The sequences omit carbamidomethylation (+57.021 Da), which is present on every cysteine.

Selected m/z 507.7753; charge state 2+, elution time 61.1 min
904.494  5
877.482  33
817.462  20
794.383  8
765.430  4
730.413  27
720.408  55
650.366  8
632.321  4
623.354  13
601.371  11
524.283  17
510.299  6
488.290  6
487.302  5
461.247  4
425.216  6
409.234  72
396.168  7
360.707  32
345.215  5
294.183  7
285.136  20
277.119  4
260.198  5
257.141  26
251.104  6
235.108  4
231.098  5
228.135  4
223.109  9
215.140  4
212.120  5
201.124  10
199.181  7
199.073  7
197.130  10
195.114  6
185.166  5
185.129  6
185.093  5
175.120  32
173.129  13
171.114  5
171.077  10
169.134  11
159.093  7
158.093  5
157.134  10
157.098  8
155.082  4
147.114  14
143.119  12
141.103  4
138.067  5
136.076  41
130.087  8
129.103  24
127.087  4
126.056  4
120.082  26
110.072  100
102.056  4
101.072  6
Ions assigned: 175.120 (y1+ +R) | 488.290 (y4+ +AIE) | 601.371 (y5+ +L) | 730.413 (y6+ +E) | 877.482 (y7+ +F) | 285.136 (b2+ +HF) | 158.093 (y1-NH3+) | 396.168 (b3-H2O+) | 257.141 (a2+) | 102.056 (immonium E) | 110.072 (immonium H) | 120.082 (immonium F)
Peptide: HFELAIER - 99%
Modifications: none
Error: +6.5 ppm
Explained intensity: 35%
Backbone bonds with an ion: 5 of 7
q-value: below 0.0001
Protein: M-AAA protease subunit (CAALFM_C200700WA, Q5AD10)
Protein positions: 609-616
Taxon: Candida albicans
Neutral mass: 1013.536 Da

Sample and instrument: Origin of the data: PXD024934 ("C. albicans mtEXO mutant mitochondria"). Species sampled: Candida albicans. Sample details: material: isolated mitochondria; extract: FASP trypsin digest. Proteins were digested with trypsin. The mass spectrometer used was LTQ Orbitrap Elite, with HCD as the fragmentation method.